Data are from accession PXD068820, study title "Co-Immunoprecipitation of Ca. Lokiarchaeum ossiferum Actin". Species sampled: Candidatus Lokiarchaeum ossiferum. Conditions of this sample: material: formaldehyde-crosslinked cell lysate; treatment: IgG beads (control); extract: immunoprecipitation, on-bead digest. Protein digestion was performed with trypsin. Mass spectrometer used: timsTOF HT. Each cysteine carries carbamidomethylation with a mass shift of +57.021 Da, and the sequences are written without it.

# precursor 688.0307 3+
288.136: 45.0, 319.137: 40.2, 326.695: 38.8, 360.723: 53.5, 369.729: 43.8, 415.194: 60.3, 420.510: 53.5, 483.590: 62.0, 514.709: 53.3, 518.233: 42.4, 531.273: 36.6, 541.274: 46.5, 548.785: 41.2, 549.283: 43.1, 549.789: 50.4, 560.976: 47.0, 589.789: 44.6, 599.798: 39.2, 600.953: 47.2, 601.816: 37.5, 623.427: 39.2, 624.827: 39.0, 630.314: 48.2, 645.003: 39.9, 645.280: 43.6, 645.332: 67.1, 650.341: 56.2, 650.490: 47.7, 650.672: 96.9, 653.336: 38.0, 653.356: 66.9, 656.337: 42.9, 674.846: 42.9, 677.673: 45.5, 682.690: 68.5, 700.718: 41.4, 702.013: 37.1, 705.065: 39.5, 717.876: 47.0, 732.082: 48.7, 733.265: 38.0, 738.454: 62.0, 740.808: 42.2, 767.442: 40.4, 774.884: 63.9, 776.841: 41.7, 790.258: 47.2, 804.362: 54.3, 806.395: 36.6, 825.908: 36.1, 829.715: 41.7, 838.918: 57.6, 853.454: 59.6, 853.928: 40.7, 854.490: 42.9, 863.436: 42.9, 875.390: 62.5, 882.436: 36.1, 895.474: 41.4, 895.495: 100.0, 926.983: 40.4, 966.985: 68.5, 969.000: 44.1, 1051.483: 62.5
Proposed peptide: IPQLNSLEANEDDILIHK
Estimated probability: 90%
Modifications: none | Monoisotopic mass: 2061.0742 Da | Mass error: -1.9 ppm | Intensity explained: 24% | Cleavages seen: 6 of 17 | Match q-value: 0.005 | Species: Candidatus Lokiarchaeum | Neutral mass: 2061.070 Da
Peak identities: 623.427 y5, 738.454 y6 +D, 369.729 y6²⁺, 548.785 y9²⁺ +NED, 650.341 y17³⁺, 653.356 b6, 895.495 b8 +LE, 360.723 y6-H2O²⁺, 853.454 y15-H2O²⁺, 853.928 y15-NH3²⁺, 549.283 y9²⁺ isotope, 549.789 y9²⁺ 2nd isotope, 650.672 y17³⁺ isotope